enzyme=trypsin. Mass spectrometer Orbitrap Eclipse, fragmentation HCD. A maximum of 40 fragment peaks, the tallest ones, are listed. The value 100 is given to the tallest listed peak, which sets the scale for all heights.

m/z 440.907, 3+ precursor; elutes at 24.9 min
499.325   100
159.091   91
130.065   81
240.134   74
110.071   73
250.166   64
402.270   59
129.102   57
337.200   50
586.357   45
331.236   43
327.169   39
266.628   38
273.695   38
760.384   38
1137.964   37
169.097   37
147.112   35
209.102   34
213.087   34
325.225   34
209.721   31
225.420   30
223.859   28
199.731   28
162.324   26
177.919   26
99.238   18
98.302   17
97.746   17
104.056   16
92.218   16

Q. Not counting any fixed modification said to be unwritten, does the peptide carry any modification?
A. No.

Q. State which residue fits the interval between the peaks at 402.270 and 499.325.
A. Gap: 97.055 | Match: proline (P) | Residue mass: 97.053

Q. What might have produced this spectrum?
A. KAHPDWSPAAIK
Estimated confidence: 0.99

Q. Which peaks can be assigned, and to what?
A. 147.112 is y1+ | 331.236 is y3+ | 402.270 is y4+ | 499.325 is y5+ | 250.166 is y5++ | 586.357 is y6+ | 337.200 is b3+ | 129.102 is y1-H2O+ | 266.628 is b5-NH3++ | 169.097 is PA internal | 209.102 is AH internal | 213.087 is PD internal | 240.134 is PAA internal | 327.169 is SPAA internal | 110.071 is Imm-H | 159.091 is Imm-W